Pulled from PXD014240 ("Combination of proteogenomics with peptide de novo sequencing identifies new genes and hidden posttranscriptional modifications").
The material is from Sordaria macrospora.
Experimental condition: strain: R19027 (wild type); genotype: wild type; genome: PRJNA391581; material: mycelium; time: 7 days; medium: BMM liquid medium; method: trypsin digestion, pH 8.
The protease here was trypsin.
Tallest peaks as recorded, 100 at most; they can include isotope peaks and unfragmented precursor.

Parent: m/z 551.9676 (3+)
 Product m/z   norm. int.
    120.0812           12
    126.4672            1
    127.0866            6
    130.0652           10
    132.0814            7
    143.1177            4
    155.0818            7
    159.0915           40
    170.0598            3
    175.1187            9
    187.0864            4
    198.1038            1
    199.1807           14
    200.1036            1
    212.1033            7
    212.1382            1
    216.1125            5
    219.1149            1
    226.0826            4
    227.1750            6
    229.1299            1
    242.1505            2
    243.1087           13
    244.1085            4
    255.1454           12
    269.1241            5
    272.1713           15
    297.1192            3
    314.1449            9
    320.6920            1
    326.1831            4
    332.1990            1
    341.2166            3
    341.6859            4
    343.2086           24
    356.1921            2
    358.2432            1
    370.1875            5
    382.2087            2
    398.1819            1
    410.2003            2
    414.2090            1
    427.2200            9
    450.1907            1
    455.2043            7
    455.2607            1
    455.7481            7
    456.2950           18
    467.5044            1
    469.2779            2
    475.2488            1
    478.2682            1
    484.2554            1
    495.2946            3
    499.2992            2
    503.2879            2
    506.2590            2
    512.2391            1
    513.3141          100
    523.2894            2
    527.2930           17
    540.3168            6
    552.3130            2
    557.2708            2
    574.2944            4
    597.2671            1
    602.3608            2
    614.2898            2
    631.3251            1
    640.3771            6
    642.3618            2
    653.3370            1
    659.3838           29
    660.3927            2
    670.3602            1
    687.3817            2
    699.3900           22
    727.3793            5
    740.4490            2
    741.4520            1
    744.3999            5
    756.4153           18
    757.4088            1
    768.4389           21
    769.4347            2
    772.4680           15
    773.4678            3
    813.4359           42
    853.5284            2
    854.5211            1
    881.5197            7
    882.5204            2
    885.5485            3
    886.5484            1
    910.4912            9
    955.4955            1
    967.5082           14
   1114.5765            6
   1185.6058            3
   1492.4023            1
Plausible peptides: {"ILNQAFGPGGWGLAPR": "99%"}
Elemental formula: C77H116N22O19; Calculated mass: 1652.8787 Da; Precursor error: +1.4 ppm; Backbone bonds with an ion: 14 of 15; From protein: Mitochondrial genome maintenance protein MGM101 (SMACR_00727, A0A8S8ZY26); Location: 216-231
Peak annotations: 120.0812 is imm F, 127.0866 is int(GP-CO), 155.0818 is int(GP), 159.0915 is imm W, 175.1187 is y1, 199.1807 is a2, 200.1036 is int(QA), 212.1033 is int(GPG), 216.1125 is int(GW-CO), 227.1750 is b2, 242.1505 is int(GLA), 243.1087 is int(NQ), 244.1085 is int(GW), 255.1454 is y2-NH3, 269.1241 is int(GPGG), 272.1713 is y2, 314.1449 is int(NQA), 326.1831 is y3-NH3, 341.2166 is b3, 341.6859 is y6-NH3++, 343.2086 is y3, 356.1921 is int(LNQ), 398.1819 is int(PGGW), 455.2043 is int(PGGWG), 455.7481 is y9++, 456.2950 is y4, 469.2779 is b4, 484.2554 is y10++, 513.3141 is y5, 523.2894 is b5-NH3, 540.3168 is b5, 659.3838 is a6, 660.3927 is a6 13C, 670.3602 is b6-NH3, 687.3817 is b6, 699.3900 is y6, 727.3793 is b7-NH3, 744.3999 is b7, 756.4153 is y7, 813.4359 is y8, 910.4912 is y9, 955.4955 is b10, 967.5082 is y10, 1114.5765 is y11, 1185.6058 is y12